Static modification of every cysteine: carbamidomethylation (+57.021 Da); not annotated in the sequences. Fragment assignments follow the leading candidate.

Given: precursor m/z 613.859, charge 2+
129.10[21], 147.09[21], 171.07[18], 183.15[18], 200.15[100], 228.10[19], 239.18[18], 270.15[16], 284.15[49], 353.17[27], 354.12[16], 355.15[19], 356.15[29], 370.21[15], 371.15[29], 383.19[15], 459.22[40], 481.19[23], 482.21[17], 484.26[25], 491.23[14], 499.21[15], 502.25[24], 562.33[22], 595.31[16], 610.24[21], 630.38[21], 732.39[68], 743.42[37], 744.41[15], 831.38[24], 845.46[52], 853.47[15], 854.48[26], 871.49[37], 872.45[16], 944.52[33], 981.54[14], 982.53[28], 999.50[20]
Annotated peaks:
  200.15 a2
  743.42 y6
  871.49 y7
  356.15 b3
  982.53 y8-NH3
  854.48 b7 or y7-NH3
  484.26 b4
  502.25 y4
  630.38 y5
  129.10 y1-H2O
  147.09 y1
  999.50 y8
  228.10 b2
  355.15 y3-H2O
  872.45 y7 M+1
  853.47 y7-H2O
  744.41 y6 M+1
  981.54 y8-H2O
Proposed sequence: NLQQLQELIK (near certain)
Modifications: none | Chemical formula: C54H95N15O17 | Calculated monoisotopic mass: 1225.7030 Da | Share of listed intensity explained: 46% | Bond coverage: 6 of 9 | Protein match: Thioredoxin domain (Tery_2864, Q110N7)

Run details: This sample is of Trichodesmium erythraeum IMS101 origin. Sample conditions: strain: IMS101. Cleaved with trypsin. Spectra were acquired on Orbitrap Fusion. Expect fragment mass errors of up to 0.5 m/z.